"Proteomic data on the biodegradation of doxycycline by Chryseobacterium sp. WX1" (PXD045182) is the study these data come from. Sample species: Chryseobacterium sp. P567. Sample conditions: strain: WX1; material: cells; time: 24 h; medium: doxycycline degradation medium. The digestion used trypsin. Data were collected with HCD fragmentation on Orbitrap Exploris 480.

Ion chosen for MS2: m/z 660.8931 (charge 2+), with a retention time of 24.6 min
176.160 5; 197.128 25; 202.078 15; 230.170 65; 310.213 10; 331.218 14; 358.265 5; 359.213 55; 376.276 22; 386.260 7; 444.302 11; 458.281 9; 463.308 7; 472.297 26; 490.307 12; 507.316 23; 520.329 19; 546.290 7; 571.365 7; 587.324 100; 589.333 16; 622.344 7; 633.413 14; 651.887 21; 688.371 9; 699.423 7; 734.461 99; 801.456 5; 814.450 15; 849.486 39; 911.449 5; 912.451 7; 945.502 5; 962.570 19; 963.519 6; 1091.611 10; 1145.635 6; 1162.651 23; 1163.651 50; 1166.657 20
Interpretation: (tmt)-EIN(deam)TLGSK(tmt) (prob. 0.99)
Mods: a TMT 6/10/11-plex tag on the N-terminus, deamidation on N3 and a TMT 6/10/11-plex tag on K8
Chemical formula: C52[13C]8H103N11[15N]2O19
Monoisotopic mass: 1319.7702 Da
Precursor error: +1.1 ppm
Intensity explained: 65%
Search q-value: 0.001
Precursor neutral mass: 1319.772 Da
Identified fragments:
mz,ion
230.17,cleaved tag
331.22,a1
358.27,y1-H2O
359.21,b1
376.28,y1
444.30,a2
463.31,y2
472.30,b2
520.33,y3
587.32,b3
633.41,y4
651.89,prec-H2O 2+
688.37,b4
734.46,y5
801.46,b5
849.49,y6
945.50,b7
962.57,y7